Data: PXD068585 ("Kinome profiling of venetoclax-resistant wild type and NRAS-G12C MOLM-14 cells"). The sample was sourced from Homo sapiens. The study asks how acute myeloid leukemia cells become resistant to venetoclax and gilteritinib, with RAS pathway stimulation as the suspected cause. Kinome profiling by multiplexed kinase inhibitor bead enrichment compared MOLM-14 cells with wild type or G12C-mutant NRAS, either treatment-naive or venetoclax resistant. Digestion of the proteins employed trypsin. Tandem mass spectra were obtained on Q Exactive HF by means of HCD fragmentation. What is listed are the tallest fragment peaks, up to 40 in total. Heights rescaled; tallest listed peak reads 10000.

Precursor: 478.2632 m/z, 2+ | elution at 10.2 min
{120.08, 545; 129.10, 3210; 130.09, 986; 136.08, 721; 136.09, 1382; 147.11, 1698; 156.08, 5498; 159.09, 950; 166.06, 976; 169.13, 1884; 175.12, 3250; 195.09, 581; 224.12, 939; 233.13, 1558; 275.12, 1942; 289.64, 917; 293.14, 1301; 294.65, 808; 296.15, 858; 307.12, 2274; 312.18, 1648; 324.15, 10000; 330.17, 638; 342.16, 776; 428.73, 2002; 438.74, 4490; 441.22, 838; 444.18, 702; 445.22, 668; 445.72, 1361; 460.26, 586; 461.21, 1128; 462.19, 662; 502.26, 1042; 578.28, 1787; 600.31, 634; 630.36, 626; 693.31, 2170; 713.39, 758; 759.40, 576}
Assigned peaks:
175.12 y1
502.26 y4
630.36 y5
759.40 y6
428.73 y7++
169.13 a2
Matches:
#1 VPEKPETR, probable
Modifications: none
Error: -1.7 ppm
Cleavages seen: 5 of 7
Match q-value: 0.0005
Organism: Homo sapiens
Measured neutral mass: 954.512 Da